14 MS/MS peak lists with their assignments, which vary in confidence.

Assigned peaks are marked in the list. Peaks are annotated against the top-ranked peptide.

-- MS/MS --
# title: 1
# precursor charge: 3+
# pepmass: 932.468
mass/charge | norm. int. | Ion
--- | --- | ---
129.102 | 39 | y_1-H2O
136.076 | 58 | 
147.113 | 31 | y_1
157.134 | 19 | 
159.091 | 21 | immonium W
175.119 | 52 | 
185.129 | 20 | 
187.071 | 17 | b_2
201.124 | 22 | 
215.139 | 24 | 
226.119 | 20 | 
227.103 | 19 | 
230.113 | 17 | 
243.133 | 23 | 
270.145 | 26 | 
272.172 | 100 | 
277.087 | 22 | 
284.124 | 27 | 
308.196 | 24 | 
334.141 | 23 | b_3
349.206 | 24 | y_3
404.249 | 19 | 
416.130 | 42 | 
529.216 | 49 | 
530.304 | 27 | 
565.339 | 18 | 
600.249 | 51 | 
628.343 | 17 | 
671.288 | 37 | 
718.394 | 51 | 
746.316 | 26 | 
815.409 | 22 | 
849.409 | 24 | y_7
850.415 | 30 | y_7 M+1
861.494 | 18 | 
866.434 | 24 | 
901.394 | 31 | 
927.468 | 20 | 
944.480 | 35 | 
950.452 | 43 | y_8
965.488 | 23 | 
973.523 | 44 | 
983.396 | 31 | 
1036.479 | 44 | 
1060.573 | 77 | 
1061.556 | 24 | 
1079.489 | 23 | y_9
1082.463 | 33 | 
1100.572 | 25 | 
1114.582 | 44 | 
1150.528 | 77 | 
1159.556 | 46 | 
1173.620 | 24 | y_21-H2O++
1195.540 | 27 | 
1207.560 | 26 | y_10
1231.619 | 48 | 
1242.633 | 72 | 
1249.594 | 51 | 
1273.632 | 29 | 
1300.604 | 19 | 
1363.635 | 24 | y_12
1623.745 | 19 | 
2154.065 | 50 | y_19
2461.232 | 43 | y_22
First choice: DAFPPLPEKPLPEGVQETENAWTTK picked at isotope +1
Chance of being right: 90%
PTMs: none
Intensity explained: 21%

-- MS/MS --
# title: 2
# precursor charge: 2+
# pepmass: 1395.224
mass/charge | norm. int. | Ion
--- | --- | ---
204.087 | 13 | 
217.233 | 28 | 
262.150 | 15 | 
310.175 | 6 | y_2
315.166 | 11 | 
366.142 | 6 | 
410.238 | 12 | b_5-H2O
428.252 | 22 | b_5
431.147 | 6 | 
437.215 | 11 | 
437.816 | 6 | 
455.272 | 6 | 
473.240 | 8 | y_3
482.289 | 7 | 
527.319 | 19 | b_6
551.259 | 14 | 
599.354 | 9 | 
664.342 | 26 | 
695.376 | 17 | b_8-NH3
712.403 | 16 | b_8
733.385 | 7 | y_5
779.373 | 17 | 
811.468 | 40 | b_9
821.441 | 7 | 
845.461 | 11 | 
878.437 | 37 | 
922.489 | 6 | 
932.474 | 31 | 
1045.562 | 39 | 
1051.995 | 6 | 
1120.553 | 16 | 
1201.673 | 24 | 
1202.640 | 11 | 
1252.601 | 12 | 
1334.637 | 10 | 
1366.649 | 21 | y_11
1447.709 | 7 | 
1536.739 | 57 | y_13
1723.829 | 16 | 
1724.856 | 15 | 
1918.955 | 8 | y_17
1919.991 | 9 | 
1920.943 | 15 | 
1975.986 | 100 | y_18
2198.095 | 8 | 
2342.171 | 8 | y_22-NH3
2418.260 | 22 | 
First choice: ALTAAVANVGPVSVGIDAMQSTFLYYK picked at isotope +3
Chance of being right: 90%
PTMs: none
Intensity explained: 42%

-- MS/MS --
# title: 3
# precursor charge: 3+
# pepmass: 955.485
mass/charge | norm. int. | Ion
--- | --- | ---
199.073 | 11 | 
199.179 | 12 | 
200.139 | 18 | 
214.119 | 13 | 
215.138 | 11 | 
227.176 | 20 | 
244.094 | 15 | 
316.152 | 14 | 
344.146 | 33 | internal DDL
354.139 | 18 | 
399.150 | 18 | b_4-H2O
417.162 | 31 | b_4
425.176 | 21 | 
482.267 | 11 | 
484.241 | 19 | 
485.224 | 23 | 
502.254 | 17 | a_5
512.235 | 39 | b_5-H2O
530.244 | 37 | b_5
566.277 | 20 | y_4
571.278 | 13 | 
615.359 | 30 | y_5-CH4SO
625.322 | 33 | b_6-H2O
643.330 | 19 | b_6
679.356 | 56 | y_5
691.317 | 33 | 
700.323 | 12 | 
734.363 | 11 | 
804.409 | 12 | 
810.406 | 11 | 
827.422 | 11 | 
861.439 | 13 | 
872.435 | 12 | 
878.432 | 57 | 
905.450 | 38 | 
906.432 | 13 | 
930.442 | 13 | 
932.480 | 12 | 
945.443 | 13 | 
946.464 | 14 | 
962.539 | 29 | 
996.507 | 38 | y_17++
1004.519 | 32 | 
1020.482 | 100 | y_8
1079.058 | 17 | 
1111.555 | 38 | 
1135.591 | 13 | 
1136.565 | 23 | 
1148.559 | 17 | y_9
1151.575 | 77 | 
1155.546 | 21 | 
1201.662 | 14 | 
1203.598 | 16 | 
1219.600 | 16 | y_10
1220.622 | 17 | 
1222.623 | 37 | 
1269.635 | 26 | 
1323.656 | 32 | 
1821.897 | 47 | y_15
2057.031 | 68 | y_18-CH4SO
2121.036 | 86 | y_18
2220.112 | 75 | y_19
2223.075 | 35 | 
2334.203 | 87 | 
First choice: SVDDLLVEGITELC(+57.02)VAKPEDLPFM(+15.99)R picked at isotope +2
Chance of being right: 80%
Other contenders: SVDDLLVEGITELC(+57.02)VAKPEDLP(+15.99)FMR picked at isotope +2 [10%]
The peaks do not settle the modification site.

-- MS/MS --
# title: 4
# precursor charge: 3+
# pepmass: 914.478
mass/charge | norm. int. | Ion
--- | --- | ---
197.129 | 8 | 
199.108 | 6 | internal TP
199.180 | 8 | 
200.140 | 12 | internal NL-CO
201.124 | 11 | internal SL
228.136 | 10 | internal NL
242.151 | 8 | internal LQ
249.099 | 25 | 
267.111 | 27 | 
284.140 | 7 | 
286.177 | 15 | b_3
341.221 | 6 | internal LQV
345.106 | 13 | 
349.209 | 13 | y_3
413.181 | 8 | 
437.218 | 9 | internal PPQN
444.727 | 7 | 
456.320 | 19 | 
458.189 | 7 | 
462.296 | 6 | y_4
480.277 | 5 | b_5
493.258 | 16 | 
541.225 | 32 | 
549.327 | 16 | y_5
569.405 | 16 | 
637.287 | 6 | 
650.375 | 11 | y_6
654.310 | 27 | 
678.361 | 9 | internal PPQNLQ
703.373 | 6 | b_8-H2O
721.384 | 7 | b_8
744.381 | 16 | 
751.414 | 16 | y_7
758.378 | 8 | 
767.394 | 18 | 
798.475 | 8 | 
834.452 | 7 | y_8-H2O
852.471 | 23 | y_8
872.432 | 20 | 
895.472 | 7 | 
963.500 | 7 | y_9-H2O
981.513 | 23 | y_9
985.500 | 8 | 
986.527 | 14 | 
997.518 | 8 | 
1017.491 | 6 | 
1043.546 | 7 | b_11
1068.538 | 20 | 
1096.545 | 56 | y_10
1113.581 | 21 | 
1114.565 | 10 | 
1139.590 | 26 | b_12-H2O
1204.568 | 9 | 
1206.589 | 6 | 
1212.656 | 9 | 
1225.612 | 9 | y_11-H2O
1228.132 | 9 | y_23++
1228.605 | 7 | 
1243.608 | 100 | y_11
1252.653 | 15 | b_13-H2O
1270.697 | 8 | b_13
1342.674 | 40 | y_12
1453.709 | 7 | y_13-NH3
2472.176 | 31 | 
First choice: LATPPPSGPPQNLQVFDETTTSLTTK picked at isotope +1
Chance of being right: 98%
PTMs: none
Intensity explained: 53%

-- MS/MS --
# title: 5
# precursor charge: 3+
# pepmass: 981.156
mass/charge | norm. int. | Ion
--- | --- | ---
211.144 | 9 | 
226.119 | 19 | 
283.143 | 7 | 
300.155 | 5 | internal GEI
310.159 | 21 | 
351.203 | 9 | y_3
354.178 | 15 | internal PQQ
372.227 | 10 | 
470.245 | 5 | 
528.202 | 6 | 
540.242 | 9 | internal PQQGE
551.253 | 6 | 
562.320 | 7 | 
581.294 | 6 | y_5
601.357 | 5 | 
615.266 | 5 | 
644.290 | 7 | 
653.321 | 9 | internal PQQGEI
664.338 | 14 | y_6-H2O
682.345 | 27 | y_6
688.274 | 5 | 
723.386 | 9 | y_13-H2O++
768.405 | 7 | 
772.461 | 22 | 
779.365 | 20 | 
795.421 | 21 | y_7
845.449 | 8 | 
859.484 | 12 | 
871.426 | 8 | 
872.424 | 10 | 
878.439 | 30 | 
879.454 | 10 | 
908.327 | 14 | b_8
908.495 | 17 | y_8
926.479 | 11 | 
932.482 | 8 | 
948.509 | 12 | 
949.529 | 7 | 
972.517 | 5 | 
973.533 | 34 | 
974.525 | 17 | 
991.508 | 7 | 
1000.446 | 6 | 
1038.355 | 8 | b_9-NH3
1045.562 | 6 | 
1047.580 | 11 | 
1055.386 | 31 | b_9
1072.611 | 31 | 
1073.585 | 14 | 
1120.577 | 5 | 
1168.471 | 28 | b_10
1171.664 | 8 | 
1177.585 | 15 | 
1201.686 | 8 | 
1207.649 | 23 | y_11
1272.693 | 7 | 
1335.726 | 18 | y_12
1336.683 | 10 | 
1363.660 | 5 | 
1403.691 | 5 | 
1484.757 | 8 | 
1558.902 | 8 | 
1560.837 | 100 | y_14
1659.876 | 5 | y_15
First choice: C(+57.02)FQNADGDFLIVPQQGEILITTEFGK picked at isotope +1
Chance of being right: 90%
PTMs: carbamidomethylation on C1
Intensity explained: 43%

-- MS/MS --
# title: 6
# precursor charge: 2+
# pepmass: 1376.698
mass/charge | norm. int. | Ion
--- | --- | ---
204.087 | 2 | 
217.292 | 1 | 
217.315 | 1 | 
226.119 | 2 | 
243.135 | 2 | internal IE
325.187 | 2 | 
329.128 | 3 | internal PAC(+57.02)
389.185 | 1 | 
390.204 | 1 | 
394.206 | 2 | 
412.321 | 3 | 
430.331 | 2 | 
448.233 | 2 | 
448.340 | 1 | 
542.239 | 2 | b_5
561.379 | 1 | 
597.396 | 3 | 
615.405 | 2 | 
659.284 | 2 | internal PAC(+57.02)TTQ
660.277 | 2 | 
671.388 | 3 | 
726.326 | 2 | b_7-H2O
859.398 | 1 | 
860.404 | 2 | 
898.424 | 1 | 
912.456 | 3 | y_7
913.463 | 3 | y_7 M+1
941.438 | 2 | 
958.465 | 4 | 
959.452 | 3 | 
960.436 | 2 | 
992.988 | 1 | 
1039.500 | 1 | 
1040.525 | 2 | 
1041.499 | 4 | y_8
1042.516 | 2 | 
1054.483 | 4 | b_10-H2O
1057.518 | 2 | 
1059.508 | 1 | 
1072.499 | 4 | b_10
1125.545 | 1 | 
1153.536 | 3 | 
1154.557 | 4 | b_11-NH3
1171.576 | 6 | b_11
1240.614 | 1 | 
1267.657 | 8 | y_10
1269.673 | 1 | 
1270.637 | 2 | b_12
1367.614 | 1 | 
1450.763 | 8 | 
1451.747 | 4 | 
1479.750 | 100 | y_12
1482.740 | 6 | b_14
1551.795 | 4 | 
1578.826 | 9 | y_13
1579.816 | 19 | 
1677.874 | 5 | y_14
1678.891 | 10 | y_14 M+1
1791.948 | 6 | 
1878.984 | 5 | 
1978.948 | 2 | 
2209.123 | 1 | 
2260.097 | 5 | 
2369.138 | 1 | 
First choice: VNPAC(+57.02)TTQSLVVPDLIEGQEYLFR picked at isotope +3
Chance of being right: 90%
PTMs: carbamidomethylation on C5
Intensity explained: 59%

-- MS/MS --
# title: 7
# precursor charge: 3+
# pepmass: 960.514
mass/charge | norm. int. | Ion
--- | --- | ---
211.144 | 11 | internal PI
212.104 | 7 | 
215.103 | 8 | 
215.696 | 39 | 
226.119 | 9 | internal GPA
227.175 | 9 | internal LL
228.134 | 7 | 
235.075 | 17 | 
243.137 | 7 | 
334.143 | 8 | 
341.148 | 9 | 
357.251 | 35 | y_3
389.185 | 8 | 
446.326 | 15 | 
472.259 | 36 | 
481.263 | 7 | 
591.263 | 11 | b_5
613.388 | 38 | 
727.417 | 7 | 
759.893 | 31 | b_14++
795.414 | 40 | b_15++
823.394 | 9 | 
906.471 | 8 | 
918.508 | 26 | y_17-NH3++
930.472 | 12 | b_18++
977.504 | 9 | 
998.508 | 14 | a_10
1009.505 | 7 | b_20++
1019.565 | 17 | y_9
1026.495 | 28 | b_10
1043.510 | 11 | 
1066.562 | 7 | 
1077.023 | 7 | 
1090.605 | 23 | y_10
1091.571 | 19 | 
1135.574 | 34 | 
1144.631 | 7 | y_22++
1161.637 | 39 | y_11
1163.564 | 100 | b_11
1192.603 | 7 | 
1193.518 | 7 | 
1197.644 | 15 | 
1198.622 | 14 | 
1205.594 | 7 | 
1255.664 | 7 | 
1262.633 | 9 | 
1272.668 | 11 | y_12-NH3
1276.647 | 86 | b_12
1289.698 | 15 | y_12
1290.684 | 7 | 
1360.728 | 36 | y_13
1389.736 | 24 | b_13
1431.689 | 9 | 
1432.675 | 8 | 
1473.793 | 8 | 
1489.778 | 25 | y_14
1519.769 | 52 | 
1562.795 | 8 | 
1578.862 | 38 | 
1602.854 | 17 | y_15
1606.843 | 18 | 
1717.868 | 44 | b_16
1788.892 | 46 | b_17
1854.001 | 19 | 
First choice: SDTMRPGPALHLLEAQAATGYIIDPIK picked at isotope +1
Chance of being right: 90%
PTMs: none
Intensity explained: 57%

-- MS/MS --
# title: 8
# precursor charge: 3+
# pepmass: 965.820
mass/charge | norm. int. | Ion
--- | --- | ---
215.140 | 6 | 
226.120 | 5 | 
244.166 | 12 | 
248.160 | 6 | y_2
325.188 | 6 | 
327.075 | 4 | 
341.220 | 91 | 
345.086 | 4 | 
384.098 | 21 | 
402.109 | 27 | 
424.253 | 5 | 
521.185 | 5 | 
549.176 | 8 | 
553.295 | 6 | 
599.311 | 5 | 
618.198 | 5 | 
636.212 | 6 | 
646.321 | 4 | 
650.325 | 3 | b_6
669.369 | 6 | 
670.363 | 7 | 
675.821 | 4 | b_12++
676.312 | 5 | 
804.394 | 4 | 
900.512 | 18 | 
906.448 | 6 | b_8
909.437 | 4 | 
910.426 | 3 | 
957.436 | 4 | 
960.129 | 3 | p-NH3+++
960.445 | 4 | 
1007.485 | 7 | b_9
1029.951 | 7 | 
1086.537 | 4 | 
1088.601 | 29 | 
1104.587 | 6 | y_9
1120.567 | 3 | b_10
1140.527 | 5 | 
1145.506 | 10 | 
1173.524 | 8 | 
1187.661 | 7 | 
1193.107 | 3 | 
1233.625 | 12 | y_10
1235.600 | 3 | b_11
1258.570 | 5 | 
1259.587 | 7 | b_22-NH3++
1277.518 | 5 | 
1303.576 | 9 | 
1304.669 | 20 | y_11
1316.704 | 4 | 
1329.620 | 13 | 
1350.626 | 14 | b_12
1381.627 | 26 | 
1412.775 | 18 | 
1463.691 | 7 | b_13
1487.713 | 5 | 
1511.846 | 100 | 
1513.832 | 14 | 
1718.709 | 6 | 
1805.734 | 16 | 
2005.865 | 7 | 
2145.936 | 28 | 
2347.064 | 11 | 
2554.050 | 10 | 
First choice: ALQEAHQQTLDDLQAEEDK(+57.02)VNTLTK
Chance of being right: 25%
Other contenders: ALQEAHQQTLDDLQAEE(+57.02)DKVNTLTK [10%]; ALQEAHQQTLDDLQAEED(+57.02)KVNTLTK [5%]
The peaks do not settle the modification site.

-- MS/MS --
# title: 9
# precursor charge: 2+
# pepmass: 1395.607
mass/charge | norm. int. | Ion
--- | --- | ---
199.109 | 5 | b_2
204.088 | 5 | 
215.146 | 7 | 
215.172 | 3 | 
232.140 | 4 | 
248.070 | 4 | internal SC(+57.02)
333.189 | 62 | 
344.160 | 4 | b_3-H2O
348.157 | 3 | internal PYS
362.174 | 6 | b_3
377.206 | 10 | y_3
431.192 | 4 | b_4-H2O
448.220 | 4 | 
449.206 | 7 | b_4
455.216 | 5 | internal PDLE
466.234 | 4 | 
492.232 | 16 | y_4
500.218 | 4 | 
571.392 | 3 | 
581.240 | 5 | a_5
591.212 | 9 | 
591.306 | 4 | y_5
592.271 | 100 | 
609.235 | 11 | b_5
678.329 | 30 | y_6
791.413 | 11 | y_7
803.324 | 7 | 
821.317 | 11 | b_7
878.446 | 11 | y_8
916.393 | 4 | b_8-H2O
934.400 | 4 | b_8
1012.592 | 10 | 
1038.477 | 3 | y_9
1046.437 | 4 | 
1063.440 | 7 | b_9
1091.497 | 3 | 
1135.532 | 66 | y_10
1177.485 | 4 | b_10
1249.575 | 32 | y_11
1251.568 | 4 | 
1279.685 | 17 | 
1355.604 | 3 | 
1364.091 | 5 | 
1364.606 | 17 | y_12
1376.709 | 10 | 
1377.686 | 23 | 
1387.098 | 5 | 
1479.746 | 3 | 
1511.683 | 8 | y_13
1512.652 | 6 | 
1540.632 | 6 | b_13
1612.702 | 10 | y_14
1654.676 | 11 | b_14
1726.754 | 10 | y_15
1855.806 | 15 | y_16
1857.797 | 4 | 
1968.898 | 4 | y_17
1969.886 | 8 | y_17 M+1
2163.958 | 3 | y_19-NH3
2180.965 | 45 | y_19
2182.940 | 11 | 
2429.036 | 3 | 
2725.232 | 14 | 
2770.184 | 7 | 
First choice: TPYSC(+57.02)PDLENTFDNPC(+57.02)SLSVDTEK picked at isotope +1
Chance of being right: 99%
PTMs: carbamidomethylation on C5 and carbamidomethylation on C16
Intensity explained: 54%

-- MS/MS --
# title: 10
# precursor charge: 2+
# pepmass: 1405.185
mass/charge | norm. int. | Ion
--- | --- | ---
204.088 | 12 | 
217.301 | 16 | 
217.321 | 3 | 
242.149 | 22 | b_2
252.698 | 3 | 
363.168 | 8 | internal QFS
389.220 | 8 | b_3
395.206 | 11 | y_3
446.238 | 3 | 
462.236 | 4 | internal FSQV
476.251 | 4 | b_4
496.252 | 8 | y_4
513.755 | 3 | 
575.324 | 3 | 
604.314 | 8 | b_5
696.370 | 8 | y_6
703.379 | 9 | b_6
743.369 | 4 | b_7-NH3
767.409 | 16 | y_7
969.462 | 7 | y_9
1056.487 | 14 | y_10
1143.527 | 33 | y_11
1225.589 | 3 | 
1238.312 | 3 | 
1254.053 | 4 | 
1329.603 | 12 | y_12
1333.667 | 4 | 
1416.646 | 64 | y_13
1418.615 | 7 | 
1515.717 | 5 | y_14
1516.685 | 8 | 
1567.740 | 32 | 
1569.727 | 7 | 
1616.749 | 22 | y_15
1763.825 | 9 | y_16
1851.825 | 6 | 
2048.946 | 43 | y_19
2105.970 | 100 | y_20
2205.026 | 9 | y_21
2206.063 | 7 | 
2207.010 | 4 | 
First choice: LQFSQVGPTSFTVSWSSSDASLTGYR picked at isotope +1
Chance of being right: 99%
PTMs: none
Intensity explained: 77%

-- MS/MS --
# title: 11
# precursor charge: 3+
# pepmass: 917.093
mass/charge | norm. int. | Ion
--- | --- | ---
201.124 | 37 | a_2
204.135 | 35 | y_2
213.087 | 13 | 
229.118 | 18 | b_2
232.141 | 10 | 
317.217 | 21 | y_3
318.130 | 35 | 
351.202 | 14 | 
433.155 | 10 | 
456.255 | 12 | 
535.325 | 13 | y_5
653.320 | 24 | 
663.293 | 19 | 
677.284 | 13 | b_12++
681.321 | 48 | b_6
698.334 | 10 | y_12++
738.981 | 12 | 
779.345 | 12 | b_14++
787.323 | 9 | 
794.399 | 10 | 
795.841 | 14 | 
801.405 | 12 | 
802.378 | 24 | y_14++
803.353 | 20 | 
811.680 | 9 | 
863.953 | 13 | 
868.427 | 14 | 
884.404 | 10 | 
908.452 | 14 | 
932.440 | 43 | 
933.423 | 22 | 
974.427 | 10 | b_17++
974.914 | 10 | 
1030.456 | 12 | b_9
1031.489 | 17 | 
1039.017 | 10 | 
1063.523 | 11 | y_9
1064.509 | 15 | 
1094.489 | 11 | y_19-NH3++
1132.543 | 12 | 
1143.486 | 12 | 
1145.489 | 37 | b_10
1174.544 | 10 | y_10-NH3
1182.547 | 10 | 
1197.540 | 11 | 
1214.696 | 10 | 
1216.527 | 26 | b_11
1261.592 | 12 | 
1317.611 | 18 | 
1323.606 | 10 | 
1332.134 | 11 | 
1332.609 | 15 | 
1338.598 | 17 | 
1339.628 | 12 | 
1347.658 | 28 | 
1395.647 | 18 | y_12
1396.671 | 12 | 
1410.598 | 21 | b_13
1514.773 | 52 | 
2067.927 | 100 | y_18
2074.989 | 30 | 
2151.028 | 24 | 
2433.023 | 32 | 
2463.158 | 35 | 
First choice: LDLSDHPHDDAHGFQFDHEAFLGK picked at isotope +1
Chance of being right: 98%
PTMs: none
Intensity explained: 39%

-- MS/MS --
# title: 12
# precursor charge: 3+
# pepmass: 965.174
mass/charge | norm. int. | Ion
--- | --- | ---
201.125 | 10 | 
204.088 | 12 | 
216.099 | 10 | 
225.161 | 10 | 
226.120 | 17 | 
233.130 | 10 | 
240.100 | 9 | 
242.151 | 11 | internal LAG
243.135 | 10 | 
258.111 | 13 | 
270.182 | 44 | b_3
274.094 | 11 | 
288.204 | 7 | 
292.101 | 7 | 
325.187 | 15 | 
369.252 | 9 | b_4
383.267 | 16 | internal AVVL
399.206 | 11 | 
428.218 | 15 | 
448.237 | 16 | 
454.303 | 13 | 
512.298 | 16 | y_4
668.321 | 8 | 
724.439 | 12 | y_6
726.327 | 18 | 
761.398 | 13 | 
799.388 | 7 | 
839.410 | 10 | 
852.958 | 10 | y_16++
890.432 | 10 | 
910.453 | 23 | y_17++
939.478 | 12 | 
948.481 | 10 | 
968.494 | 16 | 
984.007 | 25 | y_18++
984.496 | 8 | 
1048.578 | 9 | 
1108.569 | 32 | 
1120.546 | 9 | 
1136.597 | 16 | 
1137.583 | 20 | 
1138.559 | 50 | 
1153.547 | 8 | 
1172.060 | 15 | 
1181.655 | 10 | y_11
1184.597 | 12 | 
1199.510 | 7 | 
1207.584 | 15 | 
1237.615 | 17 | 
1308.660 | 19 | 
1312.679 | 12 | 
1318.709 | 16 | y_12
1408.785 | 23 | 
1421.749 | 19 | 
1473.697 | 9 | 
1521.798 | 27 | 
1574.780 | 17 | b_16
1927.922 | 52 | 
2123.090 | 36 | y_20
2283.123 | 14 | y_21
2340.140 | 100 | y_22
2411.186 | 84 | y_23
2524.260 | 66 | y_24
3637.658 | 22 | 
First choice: VAVVLAGC(+57.02)GVFDGSEIHEASAVLVHLSR picked at isotope +1
Chance of being right: 90%
PTMs: carbamidomethylation on C8
Intensity explained: 42%

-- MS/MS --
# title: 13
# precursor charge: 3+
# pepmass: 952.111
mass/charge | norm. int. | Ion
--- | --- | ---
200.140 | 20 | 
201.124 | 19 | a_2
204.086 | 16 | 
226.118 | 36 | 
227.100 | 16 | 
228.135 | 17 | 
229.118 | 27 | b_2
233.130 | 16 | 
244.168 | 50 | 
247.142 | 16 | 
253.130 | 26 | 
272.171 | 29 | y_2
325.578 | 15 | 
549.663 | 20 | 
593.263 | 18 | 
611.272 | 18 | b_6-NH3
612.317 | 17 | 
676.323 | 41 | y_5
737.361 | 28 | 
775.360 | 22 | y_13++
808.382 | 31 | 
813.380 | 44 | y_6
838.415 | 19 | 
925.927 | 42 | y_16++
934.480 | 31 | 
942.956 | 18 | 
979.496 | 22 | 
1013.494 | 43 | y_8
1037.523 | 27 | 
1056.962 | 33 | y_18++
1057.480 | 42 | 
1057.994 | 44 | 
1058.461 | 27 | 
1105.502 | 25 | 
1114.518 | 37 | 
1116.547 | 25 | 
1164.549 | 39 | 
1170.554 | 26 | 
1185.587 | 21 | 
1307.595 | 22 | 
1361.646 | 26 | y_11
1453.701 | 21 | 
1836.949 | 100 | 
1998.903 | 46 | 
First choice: LDSPTNLDFSDVSTNSFTVHWM(+15.99)APR picked at isotope +1
Chance of being right: 80%
Other contenders: LDSPTNLDFSDVSTNSFTVHW(+15.99)MAPR picked at isotope +1 [5%]
The peaks do not settle the modification site.

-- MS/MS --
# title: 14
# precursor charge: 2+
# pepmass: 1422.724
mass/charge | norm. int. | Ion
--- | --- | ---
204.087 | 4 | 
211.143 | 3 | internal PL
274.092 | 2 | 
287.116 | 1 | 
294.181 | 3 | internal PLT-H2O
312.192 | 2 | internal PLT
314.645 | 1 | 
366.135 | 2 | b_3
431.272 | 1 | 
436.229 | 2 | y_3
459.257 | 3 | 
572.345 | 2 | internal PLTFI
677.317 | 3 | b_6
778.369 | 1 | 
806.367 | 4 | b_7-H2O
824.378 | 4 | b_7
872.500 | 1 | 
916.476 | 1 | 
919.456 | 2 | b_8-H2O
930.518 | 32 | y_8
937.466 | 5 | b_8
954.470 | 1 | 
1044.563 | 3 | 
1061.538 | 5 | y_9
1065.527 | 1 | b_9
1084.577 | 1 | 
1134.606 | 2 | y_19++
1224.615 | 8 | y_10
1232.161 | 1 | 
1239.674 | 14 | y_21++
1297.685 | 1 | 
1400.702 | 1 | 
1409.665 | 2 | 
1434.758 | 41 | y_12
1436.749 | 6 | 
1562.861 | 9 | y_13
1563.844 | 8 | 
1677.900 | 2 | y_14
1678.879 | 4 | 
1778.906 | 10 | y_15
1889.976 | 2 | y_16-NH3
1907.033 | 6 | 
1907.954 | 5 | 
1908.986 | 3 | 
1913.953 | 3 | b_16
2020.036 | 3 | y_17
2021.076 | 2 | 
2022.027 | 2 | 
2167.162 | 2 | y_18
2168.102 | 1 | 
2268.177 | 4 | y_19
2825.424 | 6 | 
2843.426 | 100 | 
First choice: SYDPLTFIQTDKPIYMPGQIVNFR picked at isotope +1
Chance of being right: 99%
PTMs: none
Intensity explained: 50%

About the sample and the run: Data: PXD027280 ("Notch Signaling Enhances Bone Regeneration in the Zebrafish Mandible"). Species: Danio rerio. Digestion: trypsin. Measurements were performed with Q Exactive HF as the instrument. Fragments with a clear isotope pattern were recalculated as singly charged ions.